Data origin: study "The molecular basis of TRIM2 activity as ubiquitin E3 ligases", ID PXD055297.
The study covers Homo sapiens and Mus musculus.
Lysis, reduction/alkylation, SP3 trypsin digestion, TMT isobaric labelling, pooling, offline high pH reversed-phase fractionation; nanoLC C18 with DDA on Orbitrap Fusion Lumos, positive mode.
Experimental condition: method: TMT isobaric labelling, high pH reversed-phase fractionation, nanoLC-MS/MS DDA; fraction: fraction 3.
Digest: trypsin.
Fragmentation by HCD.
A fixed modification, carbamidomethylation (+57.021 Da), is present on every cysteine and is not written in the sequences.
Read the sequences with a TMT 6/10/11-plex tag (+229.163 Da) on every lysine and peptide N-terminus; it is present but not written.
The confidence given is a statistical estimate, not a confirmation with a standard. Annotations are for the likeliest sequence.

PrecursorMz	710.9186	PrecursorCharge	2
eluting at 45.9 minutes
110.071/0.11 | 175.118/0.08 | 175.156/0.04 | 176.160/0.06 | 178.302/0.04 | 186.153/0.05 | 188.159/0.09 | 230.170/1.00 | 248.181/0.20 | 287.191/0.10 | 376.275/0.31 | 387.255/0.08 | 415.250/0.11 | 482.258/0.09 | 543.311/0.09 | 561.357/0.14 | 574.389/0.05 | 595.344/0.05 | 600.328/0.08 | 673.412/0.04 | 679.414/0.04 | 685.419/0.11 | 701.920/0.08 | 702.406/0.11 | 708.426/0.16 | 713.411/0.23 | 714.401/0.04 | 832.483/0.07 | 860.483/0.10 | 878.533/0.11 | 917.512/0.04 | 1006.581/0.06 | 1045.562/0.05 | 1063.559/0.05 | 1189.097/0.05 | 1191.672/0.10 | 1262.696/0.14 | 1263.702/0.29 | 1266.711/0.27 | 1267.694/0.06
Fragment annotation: 376.275 = y1 +K; 561.357 = y3 +GQ; 708.426 = y4 +F; 878.533 = y6 +GL; 1006.581 = y7 +Q; 287.191 = b1 +G; 415.250 = b2 +Q; 543.311 = b3 +Q; 600.328 = b4 +G; 713.411 = b5 +L; 860.483 = b6 +F; 917.512 = b7 +G; 1045.562 = b8 +Q; 387.255 = a2; 685.419 = a5; 832.483 = a6; 701.920 = precursor-H2O²⁺; 702.406 = precursor-NH3²⁺; 230.170 = whole tag
Best match: GQQGLFGQK, 0.99
Modifications: only the fixed ones
Elemental formula: C58[13C]8H107N15[15N]2O17
Theoretical neutral mass: 1419.8240 Da
Mass error: -0.9 ppm
Matched intensity: 61%
Backbone bonds with an ion: 8 of 8
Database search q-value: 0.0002
Measured neutral mass: 1419.823 Da